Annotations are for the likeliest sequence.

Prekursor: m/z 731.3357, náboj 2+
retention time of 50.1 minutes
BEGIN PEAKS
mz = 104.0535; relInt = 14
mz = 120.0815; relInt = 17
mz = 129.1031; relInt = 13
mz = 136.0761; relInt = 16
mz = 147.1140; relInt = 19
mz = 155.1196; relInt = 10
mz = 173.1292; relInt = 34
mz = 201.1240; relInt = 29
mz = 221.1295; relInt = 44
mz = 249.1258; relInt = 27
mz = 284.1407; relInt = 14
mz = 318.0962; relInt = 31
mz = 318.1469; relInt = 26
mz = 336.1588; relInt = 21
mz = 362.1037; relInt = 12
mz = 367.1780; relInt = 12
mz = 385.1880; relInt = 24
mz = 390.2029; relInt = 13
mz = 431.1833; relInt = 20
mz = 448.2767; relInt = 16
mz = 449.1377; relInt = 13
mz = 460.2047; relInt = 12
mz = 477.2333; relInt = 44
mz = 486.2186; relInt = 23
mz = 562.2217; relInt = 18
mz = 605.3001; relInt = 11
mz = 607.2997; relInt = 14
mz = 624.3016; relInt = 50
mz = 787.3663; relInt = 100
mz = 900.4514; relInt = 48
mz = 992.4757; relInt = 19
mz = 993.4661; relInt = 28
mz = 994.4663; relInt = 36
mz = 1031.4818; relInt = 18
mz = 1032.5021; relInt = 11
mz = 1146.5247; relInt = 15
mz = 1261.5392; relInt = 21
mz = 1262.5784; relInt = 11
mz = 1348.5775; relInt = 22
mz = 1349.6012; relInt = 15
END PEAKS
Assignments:
* 147.1140 = y1+
* 390.2029 = y3+
* 477.2333 = y4+
* 624.3016 = y5+
* 787.3663 = y6+
* 900.4514 = y7+
* 1031.4818 = y8+
* 1146.5247 = y9+
* 1261.5392 = y10+
* 1348.5775 = y11+
* 201.1240 = b2+
* 431.1833 = b4+
* 562.2217 = b5+
* 129.1031 = y1-H2O+
* 460.2047 = y4-NH3+
* 385.1880 = y6-H2O++
* 173.1292 = a2+
* 318.0962 = SDD internal
* 362.1037 = DDM internal
* 449.1377 = SDDM internal
* 104.0535 = M immonium
* 120.0815 = F immonium
* 136.0761 = Y immonium
Likeliest peptide: LSDDMIYFSNEK, 99%
Mods: none
Calculated mass: 1460.6493 Da
Intensity explained: 64%
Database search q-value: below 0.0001
Taxon: Saccharomyces cerevisiae
Measured neutral mass: 1460.657 Da
Stretches of unproven order: N10-E11

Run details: Organism of origin: Saccharomyces cerevisiae. Sample details: material: mitochondria; genotype: wild type; method: Orbitrap Exploris 480, DDA positive mode. Proteolysis was carried out with trypsin. Precursor fragmentation: HCD.